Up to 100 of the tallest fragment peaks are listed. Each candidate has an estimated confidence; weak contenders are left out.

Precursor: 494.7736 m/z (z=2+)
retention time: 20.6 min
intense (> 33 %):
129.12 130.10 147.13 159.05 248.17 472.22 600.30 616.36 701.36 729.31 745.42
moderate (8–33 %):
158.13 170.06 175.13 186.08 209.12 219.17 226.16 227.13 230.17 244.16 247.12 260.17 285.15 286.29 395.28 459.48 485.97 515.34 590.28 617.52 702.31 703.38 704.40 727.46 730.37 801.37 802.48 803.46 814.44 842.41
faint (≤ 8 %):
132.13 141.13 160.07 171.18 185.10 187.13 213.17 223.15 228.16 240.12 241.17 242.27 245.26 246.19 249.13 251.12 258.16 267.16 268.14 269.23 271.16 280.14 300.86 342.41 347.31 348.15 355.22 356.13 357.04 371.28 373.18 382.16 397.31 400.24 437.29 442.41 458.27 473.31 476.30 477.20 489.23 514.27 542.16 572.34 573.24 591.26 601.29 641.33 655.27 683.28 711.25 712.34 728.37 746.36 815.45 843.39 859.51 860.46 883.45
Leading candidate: SRLDQELK (more likely than not) / DKETGGILR (less likely)
More than one peptide fits the precursor and some of the fragments.
Precursor neutral mass: 987.533 Da
Ions assigned (best match):
y(1)-H2O	129.12
y(1)	147.13
b(2)-H2O	226.16
b(2)	244.16
y(2)	260.17
b(4)	472.22
b(4) 13C	473.31
p-H2O^2	485.97
a(5)	572.34
b(5)	600.30
b(5) 13C	601.29
b(6)-H2O	711.25
b(6)-NH3	712.34
b(6)	729.31
b(6) 13C	730.37
y(6)	745.42
y(6) 13C	746.36
a(7)	814.44
b(7)	842.41
b(7) 13C	843.39
y(7)-H2O	883.45

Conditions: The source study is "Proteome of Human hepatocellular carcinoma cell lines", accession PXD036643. The biological material was derived from Homo sapiens. Recorded for this sample: run type: fraction series; strain: HCCLM3; material: cultured cells; health: hepatocellular carcinoma; medium: DMEM with 10% fetal bovine serum; extract: whole-cell lysate tryptic peptides, high-pH reversed-phase fractionated; fraction: 1. Protein cleavage by trypsin. Spectra were recorded on Q Exactive HF using HCD fragmentation. Expect fragment mass errors of up to 0.5 m/z.